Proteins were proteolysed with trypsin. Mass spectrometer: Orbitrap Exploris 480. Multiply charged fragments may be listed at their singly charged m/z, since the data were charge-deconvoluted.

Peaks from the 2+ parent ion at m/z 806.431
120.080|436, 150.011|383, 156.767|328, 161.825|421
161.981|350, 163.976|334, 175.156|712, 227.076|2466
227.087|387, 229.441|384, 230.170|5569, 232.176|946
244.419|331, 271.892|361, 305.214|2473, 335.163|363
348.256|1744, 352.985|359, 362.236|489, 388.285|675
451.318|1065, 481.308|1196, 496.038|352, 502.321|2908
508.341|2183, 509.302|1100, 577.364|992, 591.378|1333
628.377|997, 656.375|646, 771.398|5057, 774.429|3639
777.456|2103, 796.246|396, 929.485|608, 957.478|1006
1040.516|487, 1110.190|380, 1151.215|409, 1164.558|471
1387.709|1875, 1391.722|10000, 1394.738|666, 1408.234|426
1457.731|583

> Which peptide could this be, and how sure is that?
{"[TMTpro]-GFFDWM[Oxidation]GK[TMTpro]": "99%"}

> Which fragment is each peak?
- imm. F, 120.080
- cleaved tag, 305.214
- b1, 362.236
- y1, 451.318
- a2, 481.308
- y2, 508.341
- b2, 509.302
- y3-CH4SO, 591.378
- a3, 628.377
- b3, 656.375
- b4, 771.398
- precursor-CH4SO++, 774.429
- y4-CH4SO, 777.456
- a5, 929.485
- b5, 957.478
- b6-CH4SO, 1040.516

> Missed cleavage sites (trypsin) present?
No, none.